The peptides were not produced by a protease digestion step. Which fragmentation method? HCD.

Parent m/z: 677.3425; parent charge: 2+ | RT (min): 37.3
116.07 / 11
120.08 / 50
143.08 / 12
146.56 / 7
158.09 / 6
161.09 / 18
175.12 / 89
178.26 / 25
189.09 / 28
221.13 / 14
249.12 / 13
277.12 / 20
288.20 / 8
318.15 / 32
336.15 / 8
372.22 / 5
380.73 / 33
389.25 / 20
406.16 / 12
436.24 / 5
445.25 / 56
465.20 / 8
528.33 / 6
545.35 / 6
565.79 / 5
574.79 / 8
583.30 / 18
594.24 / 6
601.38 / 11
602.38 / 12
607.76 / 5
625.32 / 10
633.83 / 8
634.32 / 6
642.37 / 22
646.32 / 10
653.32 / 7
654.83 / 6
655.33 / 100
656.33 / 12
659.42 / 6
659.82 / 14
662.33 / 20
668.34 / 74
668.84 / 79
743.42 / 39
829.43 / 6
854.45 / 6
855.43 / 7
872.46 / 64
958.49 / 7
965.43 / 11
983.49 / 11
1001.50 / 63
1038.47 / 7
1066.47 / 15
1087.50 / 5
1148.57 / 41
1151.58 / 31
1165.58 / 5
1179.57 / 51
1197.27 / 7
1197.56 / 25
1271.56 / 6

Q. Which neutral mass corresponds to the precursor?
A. The calculation (m/z − 1.00728) × 2 returns 1352.670 Da.

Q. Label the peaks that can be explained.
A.
ion	m/z
y1	175.12
y2	288.20
y3	389.25
y4	545.35
y6++	380.73
y7++	445.25
y9	1165.58
y9++	583.30
y10++	633.83
b2	189.09
b3	336.15
b4	465.20
b5	594.24
b8	965.43
b9	1066.47
b10	1179.57
y1-NH3	158.09
y3-NH3	372.22
y4-NH3	528.33
y5-NH3	642.37
y6-NH3	743.42
y7-NH3	872.46
y7-H2O++	436.24
y8-NH3	1001.50
y9-NH3	1148.57
y9-NH3++	574.79
y10-NH3++	625.32
b3-H2O	318.15
a2	161.09
precursor-H2O++	668.34
precursor-NH3++	668.84
internal-TF-CO	221.13
internal-TF	249.12
internal-FE	277.12
imm F	120.08

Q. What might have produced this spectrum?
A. STFEETNRTLR [0.99]